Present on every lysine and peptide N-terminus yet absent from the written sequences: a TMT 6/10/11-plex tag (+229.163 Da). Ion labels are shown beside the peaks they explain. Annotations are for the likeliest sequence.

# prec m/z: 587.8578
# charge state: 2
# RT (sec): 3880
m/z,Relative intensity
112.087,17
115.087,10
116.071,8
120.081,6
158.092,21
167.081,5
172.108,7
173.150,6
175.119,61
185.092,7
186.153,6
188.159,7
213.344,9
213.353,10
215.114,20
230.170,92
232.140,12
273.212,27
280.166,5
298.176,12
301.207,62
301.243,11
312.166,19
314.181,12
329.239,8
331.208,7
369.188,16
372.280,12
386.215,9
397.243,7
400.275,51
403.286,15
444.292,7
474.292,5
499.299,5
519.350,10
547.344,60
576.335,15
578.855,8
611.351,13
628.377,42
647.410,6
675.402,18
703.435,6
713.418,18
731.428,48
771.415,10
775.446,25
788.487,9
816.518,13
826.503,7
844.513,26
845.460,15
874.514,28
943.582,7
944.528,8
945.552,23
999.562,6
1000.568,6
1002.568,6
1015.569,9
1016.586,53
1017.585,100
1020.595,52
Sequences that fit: unidentified

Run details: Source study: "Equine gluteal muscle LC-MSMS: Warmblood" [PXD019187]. Source species: Equus caballus. Conditions of this sample: strain: Warmblood; material: gluteus medius muscle; mixed groups: myofibrillar myopathy and control horses in one TMT10 set; extract: RIPA buffer protein extract, tryptic peptides. Digest: trypsin. MS instrument: Q Exactive HF.